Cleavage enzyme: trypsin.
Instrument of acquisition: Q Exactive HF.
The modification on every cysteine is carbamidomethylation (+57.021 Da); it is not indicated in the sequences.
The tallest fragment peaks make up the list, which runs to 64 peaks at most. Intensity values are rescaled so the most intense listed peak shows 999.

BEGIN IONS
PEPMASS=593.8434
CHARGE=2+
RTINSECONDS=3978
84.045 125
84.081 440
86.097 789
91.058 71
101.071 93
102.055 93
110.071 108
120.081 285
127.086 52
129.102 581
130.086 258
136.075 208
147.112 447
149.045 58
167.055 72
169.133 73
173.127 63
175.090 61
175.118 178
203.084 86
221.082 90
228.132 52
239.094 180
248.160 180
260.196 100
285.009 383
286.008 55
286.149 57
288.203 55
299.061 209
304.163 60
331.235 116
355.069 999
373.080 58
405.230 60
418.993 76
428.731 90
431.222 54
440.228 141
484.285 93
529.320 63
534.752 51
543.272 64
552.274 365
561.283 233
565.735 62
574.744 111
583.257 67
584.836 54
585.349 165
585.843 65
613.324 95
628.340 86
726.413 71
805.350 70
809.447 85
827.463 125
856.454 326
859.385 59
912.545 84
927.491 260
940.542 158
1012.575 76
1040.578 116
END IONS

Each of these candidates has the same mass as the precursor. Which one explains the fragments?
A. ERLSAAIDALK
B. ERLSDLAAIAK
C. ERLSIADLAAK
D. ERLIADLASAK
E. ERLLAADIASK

Choice A (ERLSAAIDALK). Per candidate, the matched b and y ions number 10 for A, 7 for B, 4 for C, 4 for D and 4 for E.

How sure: 99%
Annotated peaks:
84.045: Imm-E-H2O
84.081: Imm-K-NH3
86.097: Imm-L/I
102.055: a1
129.102: y1-H2O
130.086: y1-NH3
147.112: y1
260.196: y2
286.149: b2
331.235: y3
428.731: b8(2+)
529.320: y10(2+)
584.836: prec-H2O(2+)
628.340: b6
856.454: b8
927.491: b9
1012.575: a10
1040.578: b10